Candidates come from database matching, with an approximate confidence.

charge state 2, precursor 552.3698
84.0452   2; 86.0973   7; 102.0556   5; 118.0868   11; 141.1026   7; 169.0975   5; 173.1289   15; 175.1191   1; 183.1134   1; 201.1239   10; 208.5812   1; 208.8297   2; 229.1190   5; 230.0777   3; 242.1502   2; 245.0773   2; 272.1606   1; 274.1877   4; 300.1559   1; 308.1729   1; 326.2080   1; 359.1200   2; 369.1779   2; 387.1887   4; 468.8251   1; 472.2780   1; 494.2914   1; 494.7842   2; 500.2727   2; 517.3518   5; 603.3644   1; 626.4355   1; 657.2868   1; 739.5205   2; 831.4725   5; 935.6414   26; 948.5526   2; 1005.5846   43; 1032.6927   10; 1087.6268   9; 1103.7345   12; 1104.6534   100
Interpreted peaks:
626.4355: y5
739.5205: y6
935.6414: y8
1032.6927: y9
169.0975: b2
141.1026: a2
1103.7345: precursor
86.0973: imm L/I
Matches:
* APPVLKRPIL (90%)
Formula: C53H94N14O11 | Calculated mass: 1102.7226 Da | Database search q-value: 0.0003 | Observed mass: 1102.725 Da

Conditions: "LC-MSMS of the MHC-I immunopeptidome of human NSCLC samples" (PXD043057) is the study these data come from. Source species: Homo sapiens. Sample conditions: material: lung tumor tissue; clinical group: non-small cell lung carcinoma; extract: MHC class I immunoprecipitation (W6/32), eluted peptides. No protease was used to prepare these peptides. Acquisition was done on orbitrap.